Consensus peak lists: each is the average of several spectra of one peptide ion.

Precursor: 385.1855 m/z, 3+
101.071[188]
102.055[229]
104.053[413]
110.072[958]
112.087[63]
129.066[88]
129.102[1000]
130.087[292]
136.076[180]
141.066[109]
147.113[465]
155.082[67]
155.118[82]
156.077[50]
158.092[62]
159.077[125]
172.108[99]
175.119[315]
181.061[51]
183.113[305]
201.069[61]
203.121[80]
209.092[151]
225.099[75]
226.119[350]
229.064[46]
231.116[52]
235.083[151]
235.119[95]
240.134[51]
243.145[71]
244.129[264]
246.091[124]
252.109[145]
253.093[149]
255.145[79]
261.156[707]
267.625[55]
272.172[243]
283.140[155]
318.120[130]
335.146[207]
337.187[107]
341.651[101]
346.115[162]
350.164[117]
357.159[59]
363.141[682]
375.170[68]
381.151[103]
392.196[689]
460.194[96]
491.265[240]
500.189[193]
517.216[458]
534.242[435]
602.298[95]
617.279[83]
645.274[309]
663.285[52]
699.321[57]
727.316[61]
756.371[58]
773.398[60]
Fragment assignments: 147.113 y1+ +K; 261.156 y2+ +N; 392.196 y3+ +M; 491.265 y4+ +V; 773.398 y7+ +PGQ; 381.151 b3+ +ENH; 663.285 b6+ +PGQ; 129.102 y1-H2O+; 130.087 y1-NH3+; 243.145 y2-H2O+; 244.129 y2-NH3+; 375.170 y3-NH3+; 602.298 y5-NH3+; 756.371 y7-NH3+; 363.141 b3-H2O+; 460.194 b4-H2O+; 517.216 b5-H2O+; 645.274 b6-H2O+; 102.055 a1+; 155.082 PG internal; 203.121 VM-CO internal; 231.116 VM internal; 235.119 HP internal; 246.091 MN internal; 252.109 NH internal; 283.140 PGQ internal; 101.071 imm(Q); 104.053 imm(M); 110.072 imm(H)
Matches:
1. ENHPGQVMNK: secure, 99%
PTMs: none | Molecular formula: C47H76N16O16S | Monoisotopic mass: 1152.5346 Da | Explained intensity: 64% | Bond coverage: 5 of 9 | Species: Escherichia coli | Residues whose order the peaks leave open: E1-H3, P4-Q6

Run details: The analysed material came from Escherichia coli. Fragmentation by HCD.